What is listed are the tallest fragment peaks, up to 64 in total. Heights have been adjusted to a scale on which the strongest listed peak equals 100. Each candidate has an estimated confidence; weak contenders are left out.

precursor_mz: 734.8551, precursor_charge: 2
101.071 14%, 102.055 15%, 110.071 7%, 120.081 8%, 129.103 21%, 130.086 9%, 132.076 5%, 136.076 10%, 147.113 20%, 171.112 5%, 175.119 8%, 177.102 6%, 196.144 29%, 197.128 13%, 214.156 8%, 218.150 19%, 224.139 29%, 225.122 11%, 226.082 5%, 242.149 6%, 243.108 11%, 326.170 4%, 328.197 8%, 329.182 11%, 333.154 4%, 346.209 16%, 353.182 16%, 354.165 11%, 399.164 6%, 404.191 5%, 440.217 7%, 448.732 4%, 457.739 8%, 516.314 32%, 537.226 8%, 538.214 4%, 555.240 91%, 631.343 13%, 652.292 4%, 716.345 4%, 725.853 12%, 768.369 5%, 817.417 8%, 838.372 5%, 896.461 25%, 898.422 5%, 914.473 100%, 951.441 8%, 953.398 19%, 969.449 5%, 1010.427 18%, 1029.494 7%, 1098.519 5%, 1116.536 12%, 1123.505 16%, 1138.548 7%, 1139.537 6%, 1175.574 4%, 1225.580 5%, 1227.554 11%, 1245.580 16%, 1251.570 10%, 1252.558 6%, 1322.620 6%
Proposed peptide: QLES[Dehydrated]DPWDGIQAK
Est. probability: 60%
Runners-up: QLE[Dehydrated]SDPWDGIQAK (prob. 20%); QLESD[Dehydrated]PWDGIQAK (prob. 10%)
The fragments leave the site open.
Labelled peaks, taking the likeliest candidate: 101.071 [a1], 102.055 [imm(E)], 129.103 [y1-H2O], 130.086 [y1-NH3], 147.113 [y1], 171.112 [int. GI], 214.156 [a2], 218.150 [y2], 224.139 [b2-H2O], 225.122 [b2-NH3], 242.149 [b2], 328.197 [y3-H2O], 329.182 [y3-NH3], 346.209 [y3], 353.182 [b3-H2O], 354.165 [b3-NH3], 399.164 [int. DPW], 440.217 [b4], 448.732 [y8-H2O 2+], 457.739 [y8 2+], 516.314 [y5], 537.226 [b5-H2O], 538.214 [b5-NH3], 555.240 [b5], 631.343 [y6], 652.292 [b6], 725.853 [precursor-H2O 2+], 817.417 [y7], 838.372 [b7], 896.461 [y8-H2O], 914.473 [y8], 953.398 [b8], 1010.427 [b9], 1029.494 [y9], 1098.519 [y10], 1123.505 [b10], 1227.554 [y11], 1251.570 [b11]

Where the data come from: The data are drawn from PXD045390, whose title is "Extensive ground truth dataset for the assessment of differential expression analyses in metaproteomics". Proteins were proteolysed with trypsin. Instrument: Orbitrap Exploris 480 (fragmentation by HCD).